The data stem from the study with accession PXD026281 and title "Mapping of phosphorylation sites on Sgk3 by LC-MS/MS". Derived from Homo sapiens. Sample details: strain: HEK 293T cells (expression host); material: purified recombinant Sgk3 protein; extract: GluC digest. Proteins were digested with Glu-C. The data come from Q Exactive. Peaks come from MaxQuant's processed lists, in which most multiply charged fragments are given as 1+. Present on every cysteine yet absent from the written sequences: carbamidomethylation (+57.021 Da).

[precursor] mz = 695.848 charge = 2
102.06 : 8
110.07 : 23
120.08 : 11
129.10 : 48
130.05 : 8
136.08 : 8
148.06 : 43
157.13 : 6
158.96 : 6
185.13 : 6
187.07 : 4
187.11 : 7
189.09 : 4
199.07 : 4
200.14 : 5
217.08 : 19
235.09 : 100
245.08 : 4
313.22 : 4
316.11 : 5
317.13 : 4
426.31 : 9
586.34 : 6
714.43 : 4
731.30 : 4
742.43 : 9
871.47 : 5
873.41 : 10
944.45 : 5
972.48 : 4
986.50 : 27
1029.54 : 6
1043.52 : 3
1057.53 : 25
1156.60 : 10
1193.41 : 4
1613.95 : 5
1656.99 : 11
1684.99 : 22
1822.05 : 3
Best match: LAKICGVEDAVSE
P(correct): 0.99
Runners-up: -
Mods: only the fixed ones
Elemental formula: C58H99N15O22S
Theoretical neutral mass: 1389.6810 Da
Share of listed intensity explained: 65%
Backbone bonds with an ion: 10 of 12
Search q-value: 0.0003
Protein's organism: Homo sapiens
Order not shown by the fragments: L1-A2, G6-V7
Annotated peaks: 235.09 [y2], 148.06 [y1], 986.50 [b9], 1057.53 [b10], 217.08 [y2-H2O], 1156.60 [b11], 742.43 [b7], 426.31 [b4], 102.06 [imm E], 130.05 [y1-H2O], 187.11 [int(VS)], 1029.54 [a10], 586.34 [b5], 185.13 [b2], 157.13 [a2], 200.14 [int(AK)], 871.47 [b8], 316.11 [int(EDA)], 714.43 [a7], 245.08 [int(ED)], 313.22 [b3], 317.13 [int(CGV)], 187.07 [int(DA)]